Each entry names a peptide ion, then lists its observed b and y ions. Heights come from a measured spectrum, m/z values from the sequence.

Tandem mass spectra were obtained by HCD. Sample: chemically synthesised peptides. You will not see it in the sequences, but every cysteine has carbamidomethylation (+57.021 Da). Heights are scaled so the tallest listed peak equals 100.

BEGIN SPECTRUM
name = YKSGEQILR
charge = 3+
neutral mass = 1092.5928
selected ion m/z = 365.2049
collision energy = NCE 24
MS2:
175.119 -- 36 y1
201.147 -- 4 y3^2+
265.176 -- 2 y4^2+
283.134 -- 7 b5^2+
288.203 -- 100 y2
292.166 -- 11 b2
347.164 -- 7 b6^2+
379.198 -- 2 b3
401.287 -- 89 y3
401.725 -- 3 y7^2+
436.219 -- 3 b4
465.772 -- 29 y8^2+
529.346 -- 25 y4
565.262 -- 11 b5
658.388 -- 3 y5
693.320 -- 16 b6
715.410 -- 3 y6
802.442 -- 7 y7
END SPECTRUM

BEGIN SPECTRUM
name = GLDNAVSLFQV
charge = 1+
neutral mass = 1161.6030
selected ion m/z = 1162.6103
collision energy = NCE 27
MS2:
246.145 -- 59 y2
286.140 -- 10 b3
393.213 -- 71 y3
400.183 -- 46 b4
471.220 -- 96 b5
570.288 -- 95 b6
593.329 -- 49 y5
657.320 -- 69 b7
692.398 -- 32 y6
770.404 -- 100 b8
917.473 -- 92 b9
1045.531 -- 53 b10
END SPECTRUM

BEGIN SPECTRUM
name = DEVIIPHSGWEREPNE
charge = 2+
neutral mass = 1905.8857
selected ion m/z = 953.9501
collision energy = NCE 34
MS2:
245.077 -- 54 b2
262.103 -- 1 y2
344.145 -- 100 b3
359.156 -- 5 y3
457.229 -- 28 b4
570.313 -- 1 b5
620.771 -- 10 y10^2+
644.300 -- 5 y5
669.297 -- 18 y11^2+
725.839 -- 2 y12^2+
773.342 -- 2 y6
959.422 -- 2 y7
1016.443 -- 6 y8
1103.475 -- 12 y9
1240.534 -- 3 y10
1337.587 -- 35 y11
1450.671 -- 2 y12
END SPECTRUM

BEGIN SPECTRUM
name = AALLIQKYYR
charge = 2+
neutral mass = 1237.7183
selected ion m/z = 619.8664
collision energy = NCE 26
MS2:
175.119 -- 9 y1
256.166 -- 73 b3
338.182 -- 9 y2
369.250 -- 64 b4
435.745 -- 18 y6^2+
482.334 -- 18 b5
492.287 -- 55 y7^2+
501.246 -- 27 y3
548.829 -- 82 y8^2+
584.348 -- 27 y9^2+
629.341 -- 36 y4
757.399 -- 100 y5
870.483 -- 100 y6
983.567 -- 45 y7
1096.651 -- 9 y8
END SPECTRUM

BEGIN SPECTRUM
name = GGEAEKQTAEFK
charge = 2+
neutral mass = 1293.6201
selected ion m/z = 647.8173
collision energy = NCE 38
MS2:
115.050 -- 31 b2
147.113 -- 69 y1
244.093 -- 65 b3
294.181 -- 100 y2
315.130 -- 27 b4
401.190 -- 2 b8^2+
423.224 -- 12 y3
426.235 -- 6 y7^2+
444.173 -- 14 b5
490.756 -- 2 y8^2+
494.261 -- 19 y4
526.275 -- 11 y9^2+
572.267 -- 6 b6
590.796 -- 3 y10^2+
595.309 -- 31 y5
619.307 -- 4 y11^2+
700.326 -- 15 b7
723.367 -- 26 y6
801.374 -- 9 b8
851.462 -- 32 y7
872.411 -- 10 b9
980.505 -- 18 y8
1001.453 -- 11 b10
1051.542 -- 15 y9
1148.522 -- 2 b11
END SPECTRUM

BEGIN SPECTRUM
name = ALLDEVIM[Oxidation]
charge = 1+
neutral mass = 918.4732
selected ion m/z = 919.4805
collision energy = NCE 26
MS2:
166.053 -- 10 y1
185.128 -- 4 b2
279.137 -- 39 y2
298.213 -- 5 b3
378.206 -- 17 y3
413.239 -- 15 b4
507.248 -- 7 y4
542.282 -- 37 b5
622.275 -- 6 y5
641.350 -- 100 b6
735.359 -- 5 y6
754.435 -- 24 b7
END SPECTRUM